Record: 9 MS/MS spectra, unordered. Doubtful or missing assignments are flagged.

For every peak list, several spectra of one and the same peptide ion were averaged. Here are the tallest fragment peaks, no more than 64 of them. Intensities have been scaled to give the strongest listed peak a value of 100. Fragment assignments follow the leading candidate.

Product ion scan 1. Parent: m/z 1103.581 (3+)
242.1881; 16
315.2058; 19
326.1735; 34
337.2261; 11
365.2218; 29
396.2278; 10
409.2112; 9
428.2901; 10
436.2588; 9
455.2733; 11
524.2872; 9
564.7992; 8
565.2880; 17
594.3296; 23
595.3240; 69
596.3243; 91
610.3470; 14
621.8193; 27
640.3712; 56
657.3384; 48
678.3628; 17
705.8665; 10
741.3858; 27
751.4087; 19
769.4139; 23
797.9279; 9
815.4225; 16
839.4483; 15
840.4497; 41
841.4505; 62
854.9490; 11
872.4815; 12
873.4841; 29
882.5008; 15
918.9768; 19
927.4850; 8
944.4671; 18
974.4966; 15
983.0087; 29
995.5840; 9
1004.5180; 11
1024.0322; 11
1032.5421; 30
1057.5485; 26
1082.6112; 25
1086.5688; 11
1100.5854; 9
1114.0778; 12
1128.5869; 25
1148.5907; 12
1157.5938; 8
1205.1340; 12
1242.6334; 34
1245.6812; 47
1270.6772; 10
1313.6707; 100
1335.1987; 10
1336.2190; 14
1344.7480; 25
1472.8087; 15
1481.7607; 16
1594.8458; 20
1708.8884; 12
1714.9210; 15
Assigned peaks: 242.1881 int LK, 315.2058 y3, 326.1735 int PDL, 396.2278 int PALN, 428.2901 y4, 524.2872 int PALNQ, 564.7992 b11²⁺, 621.8193 b12²⁺, 640.3712 y6, 657.3384 b13²⁺, 678.3628 b7, 705.8665 b14²⁺, 741.3858 b15²⁺, 751.4087 y7-H2O, 769.4139 y7, 797.9279 b16²⁺, 815.4225 b8, 854.9490 b17²⁺, 882.5008 y8, 918.9768 b18²⁺, 944.4671 b9, 974.4966 b19-NH3²⁺, 983.0087 b19²⁺, 995.5840 y9, 1024.0322 b20-NH3²⁺, 1032.5421 b20²⁺, 1057.5485 b10, 1082.6112 y10, 1100.5854 a11, 1114.0778 b21²⁺, 1128.5869 b11, 1148.5907 b22-H2O²⁺, 1157.5938 b22²⁺, 1205.1340 b23-H2O²⁺, 1242.6334 b12, 1245.6812 y11, 1270.6772 b24²⁺, 1313.6707 b13, 1335.1987 b25²⁺, 1344.7480 y12, 1472.8087 y13, 1481.7607 b15, 1594.8458 b16, 1708.8884 b17, 1714.9210 y15
Putative peptide: ADVAAHIHELANAPALNQQVYSLIEPDLKPA (99%)
Elemental formula: C148H234N40O46; Backbone bonds with an ion: 21 of 30; Residues the ladder does not order: A1-I7, P26-D27, K29-A31

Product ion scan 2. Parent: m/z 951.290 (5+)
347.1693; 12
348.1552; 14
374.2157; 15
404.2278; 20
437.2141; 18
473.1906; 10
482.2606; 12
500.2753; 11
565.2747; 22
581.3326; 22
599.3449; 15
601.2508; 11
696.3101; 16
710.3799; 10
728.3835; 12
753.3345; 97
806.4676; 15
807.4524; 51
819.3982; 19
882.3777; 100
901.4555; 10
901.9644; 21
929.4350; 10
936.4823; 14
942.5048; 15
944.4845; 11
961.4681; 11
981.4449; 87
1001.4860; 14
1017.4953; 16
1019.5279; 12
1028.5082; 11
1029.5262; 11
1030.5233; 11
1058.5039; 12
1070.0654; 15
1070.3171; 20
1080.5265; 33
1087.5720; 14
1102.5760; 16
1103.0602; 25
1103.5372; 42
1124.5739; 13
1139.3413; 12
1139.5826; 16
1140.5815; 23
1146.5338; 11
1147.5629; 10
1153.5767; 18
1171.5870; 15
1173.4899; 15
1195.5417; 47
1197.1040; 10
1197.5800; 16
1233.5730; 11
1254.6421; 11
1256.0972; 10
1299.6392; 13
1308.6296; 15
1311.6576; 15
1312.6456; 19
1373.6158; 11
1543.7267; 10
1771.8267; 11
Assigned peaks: 347.1693 y3, 348.1552 b3, 404.2278 y7²⁺, 710.3799 y6, 807.4524 y7, 901.9644 y16²⁺, 1030.5233 y18²⁺, 1080.5265 y9, 1103.0602 y19-H2O²⁺, 1103.5372 y19-NH3²⁺, 1140.5815 y20²⁺, 1171.5870 b22-H2O²⁺, 1197.1040 y21²⁺, 1254.6421 y22²⁺, 1311.6576 y23²⁺
Putative peptide: AEFETTFADLGLKAPILEALNDLGYEKPSPIQAEC[Carbamidomethyl]IPHLLN[Deamidated]GR (90%)
Elemental formula: C214H335N53O67S; Backbone bonds with an ion: 11 of 42; From protein: ATP-dependent RNA helicase DeaD (deaD, P0A9P6); Location: 2-44; Residues the ladder does not order: A1-F3, E4-L20, G24-Y25, E26-K27, P28-E34, C35-I36, H38-L40, N41-R43

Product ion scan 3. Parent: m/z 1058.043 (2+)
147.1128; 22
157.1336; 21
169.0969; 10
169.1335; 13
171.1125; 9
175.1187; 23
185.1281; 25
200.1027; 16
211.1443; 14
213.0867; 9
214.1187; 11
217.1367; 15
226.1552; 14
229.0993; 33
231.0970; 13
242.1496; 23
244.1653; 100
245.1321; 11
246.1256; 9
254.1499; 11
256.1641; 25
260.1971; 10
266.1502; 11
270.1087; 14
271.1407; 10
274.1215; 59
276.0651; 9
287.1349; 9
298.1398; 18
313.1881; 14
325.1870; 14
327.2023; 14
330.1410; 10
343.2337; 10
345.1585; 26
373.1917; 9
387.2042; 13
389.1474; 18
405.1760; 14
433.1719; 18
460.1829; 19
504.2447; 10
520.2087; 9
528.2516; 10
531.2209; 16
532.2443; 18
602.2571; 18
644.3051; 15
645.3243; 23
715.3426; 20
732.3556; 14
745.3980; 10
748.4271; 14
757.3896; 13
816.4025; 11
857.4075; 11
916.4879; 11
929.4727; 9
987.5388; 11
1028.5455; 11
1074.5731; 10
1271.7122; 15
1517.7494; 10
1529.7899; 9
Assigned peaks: 147.1128 y1, 226.1552 y2-H2O, 244.1653 y2, 246.1256 a3, 270.1087 int PDG, 274.1215 b3, 313.1881 int LQA, 343.2337 y3, 373.1917 int MLQ, 387.2042 b4, 433.1719 int PDGY, 532.2443 int PDGYV, 645.3243 int PDGYVL, 987.5388 y9, 1074.5731 y10, 1529.7899 y15
Putative peptide: AAMLQAGN[Deamidated]SPVSPDGYVLVPK (90%)
Elemental formula: C94H151N23O30S; Backbone bonds with an ion: 8 of 20; Residues the ladder does not order: A1-M3, Q5-A6, G7-V11, P13-L18

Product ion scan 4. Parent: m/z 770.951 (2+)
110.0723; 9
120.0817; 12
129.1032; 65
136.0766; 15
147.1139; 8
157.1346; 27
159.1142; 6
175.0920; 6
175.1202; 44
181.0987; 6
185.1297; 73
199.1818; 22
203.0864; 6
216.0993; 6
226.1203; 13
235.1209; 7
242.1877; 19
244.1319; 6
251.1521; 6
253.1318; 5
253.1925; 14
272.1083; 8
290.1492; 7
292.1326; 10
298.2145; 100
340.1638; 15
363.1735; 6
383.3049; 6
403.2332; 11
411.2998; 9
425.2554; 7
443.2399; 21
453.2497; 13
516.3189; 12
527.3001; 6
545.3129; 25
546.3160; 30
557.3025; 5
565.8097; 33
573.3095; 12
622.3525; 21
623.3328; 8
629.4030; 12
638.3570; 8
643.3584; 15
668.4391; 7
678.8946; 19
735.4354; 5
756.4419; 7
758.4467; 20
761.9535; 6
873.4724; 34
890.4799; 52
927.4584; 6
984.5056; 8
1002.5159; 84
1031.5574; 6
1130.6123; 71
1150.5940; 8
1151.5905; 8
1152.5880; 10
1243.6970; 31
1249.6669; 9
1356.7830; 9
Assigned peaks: 157.1346 a2, 175.1202 y1, 185.1297 b2, 242.1877 int LK, 290.1492 y2, 298.2145 b3, 383.3049 a4, 403.2332 y3, 411.2998 b4, 516.3189 y4, 557.3025 y9-NH3²⁺, 565.8097 y9²⁺, 622.3525 y10²⁺, 629.4030 y5, 668.4391 b6, 678.8946 y11²⁺, 735.4354 y12²⁺, 758.4467 y6, 761.9535 p-H2O²⁺, 873.4724 y7, 984.5056 y8-H2O, 1002.5159 y8, 1130.6123 y9, 1243.6970 y10, 1356.7830 y11
Putative peptide: ALLLKEDEIIIDR (99%)
Elemental formula: C69H121N17O22; Backbone bonds with an ion: 12 of 12; Residues the ladder does not order: none

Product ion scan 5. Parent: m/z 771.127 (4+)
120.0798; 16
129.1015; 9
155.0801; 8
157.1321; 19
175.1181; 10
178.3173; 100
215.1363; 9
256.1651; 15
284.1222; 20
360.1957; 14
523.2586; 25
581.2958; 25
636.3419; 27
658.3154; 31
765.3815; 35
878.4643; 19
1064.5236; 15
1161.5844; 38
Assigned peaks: 155.0801 int PG, 157.1321 a2, 175.1181 y1, 256.1651 b3, 284.1222 int PGE, 360.1957 y3, 523.2586 y4, 581.2958 y10²⁺, 636.3419 y5, 765.3815 y6, 878.4643 y7, 1064.5236 y9, 1161.5844 y10
Putative peptide: AIAAGASAVM[Oxidation]VGSMLAGTEESPGEIELYQGR (45%) or AIAAGASAVMVGSM[Oxidation]LAGTEESPGEIELYQGR (40%)
The peaks do not settle the modification site.
From protein: Inosine-5'-monophosphate dehydrogenase (guaB, P0ADG7); Location: 350-380

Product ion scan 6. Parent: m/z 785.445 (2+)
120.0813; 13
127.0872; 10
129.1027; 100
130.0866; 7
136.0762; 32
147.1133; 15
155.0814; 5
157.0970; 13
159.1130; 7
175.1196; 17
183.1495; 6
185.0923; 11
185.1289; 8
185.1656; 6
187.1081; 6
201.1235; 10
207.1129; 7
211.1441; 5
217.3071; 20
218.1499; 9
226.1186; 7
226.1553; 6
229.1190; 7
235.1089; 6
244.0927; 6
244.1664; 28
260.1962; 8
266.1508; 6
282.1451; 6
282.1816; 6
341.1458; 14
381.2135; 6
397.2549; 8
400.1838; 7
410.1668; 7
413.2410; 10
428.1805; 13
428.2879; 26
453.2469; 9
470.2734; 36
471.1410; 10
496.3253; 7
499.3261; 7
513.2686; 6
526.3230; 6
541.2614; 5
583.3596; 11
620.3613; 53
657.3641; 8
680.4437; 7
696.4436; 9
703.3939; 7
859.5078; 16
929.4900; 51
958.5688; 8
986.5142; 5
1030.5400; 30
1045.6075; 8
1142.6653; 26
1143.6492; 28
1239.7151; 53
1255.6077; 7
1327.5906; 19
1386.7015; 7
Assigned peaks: 136.0762 Y immonium, 175.1196 y1, 282.1451 int PPS, 381.2135 int PPSV, 453.2469 y4-NH3, 470.2734 y4, 583.3596 y5, 620.3613 y11²⁺, 657.3641 int PPSVYL, 696.4436 y6, 859.5078 y7, 958.5688 y8, 1045.6075 y9, 1142.6653 y10, 1239.7151 y11
Putative peptide: AMKPPSVYLLPPTR (99%)
Elemental formula: C73H120N18O18S; Backbone bonds with an ion: 9 of 13; Residues the ladder does not order: A1-K3, P11-T13

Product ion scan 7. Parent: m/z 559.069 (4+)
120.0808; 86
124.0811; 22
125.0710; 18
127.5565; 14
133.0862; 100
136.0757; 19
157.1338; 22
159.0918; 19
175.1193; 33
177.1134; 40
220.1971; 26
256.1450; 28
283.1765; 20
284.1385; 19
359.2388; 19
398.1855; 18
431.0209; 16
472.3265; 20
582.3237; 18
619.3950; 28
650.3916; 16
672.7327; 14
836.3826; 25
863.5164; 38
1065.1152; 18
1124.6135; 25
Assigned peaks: 120.0808 F immonium, 157.1338 a2, 159.0918 W immonium, 175.1193 y1, 256.1450 int PW-CO, 284.1385 int PW, 359.2388 y3, 398.1855 int PWN, 472.3265 y4, 582.3237 b7-H2O, 619.3950 y5, 863.5164 y7
Putative peptide: ALGVTTGILPWNFPFFLIAR (90%)
Elemental formula: C111H165N25O24; Backbone bonds with an ion: 5 of 19; From protein: Lactaldehyde dehydrogenase (aldA, P25553); Location: 142-161; Residues the ladder does not order: A1-F13, P14-F15, I18-A19

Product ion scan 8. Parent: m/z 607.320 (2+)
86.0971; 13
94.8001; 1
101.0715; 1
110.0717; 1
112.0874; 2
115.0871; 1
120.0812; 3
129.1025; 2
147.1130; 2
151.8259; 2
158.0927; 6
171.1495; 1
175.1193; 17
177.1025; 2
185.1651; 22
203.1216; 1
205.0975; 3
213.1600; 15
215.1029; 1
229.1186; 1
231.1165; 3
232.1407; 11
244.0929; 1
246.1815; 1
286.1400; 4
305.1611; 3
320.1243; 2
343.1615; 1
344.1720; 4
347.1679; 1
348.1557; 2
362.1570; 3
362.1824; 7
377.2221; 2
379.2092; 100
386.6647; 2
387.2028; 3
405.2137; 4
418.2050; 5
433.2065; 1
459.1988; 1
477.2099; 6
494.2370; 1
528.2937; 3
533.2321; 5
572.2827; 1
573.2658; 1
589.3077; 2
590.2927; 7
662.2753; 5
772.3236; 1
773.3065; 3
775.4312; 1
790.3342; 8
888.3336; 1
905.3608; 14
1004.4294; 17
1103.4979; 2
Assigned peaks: 86.0971 L/I immonium, 110.0717 H immonium, 112.0874 R-NH3 immonium, 115.0871 a2, 120.0812 F immonium, 158.0927 y1-NH3, 175.1193 y1, 494.2370 b5, 589.3077 b6-H2O, 590.2927 y5-NH3
Putative peptide: AADVHIGFLDR (60%)

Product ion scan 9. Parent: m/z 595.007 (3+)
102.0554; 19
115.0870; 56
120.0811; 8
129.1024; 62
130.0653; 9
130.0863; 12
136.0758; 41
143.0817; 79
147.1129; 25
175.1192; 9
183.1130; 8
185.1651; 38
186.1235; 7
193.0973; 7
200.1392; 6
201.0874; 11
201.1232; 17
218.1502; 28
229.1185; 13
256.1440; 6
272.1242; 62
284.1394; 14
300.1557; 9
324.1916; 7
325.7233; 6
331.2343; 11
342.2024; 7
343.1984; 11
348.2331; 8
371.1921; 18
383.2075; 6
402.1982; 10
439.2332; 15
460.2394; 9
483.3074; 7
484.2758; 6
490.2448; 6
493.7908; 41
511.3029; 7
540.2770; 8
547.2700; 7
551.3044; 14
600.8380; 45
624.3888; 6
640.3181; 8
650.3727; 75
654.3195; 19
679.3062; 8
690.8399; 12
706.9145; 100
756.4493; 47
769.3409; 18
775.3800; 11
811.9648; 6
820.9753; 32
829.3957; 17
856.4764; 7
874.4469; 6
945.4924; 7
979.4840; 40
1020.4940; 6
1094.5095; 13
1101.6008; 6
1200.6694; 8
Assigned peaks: 102.0554 E immonium, 115.0870 a2, 129.1024 y1-H2O, 130.0863 y1-NH3, 143.0817 b2, 147.1129 y1, 200.1392 y2-H2O, 201.0874 int AE, 201.1232 y2-NH3, 218.1502 y2, 229.1185 int EV, 272.1242 b3, 300.1557 int AEV, 324.1916 int EVL-H2O, 331.2343 y3, 342.2024 int EVL, 343.1984 a4, 371.1921 b4, 484.2758 b5, 493.7908 y9²⁺, 551.3044 y10²⁺, 600.8380 y11²⁺, 650.3727 y12²⁺, 706.9145 y13²⁺, 756.4493 y14²⁺, 811.9648 y15-H2O²⁺, 820.9753 y15²⁺, 1101.6008 y10, 1200.6694 y11
Putative peptide: AAEVLVVDTRNGNILAK (99%)
Elemental formula: C77H135N23O25; Backbone bonds with an ion: 10 of 16; From protein: Uncharacterized protein YncE (yncE, P76116); Location: 252-268; Residues the ladder does not order: T9-I14

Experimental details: The sample was sourced from Escherichia coli. Spectra were acquired by HCD fragmentation.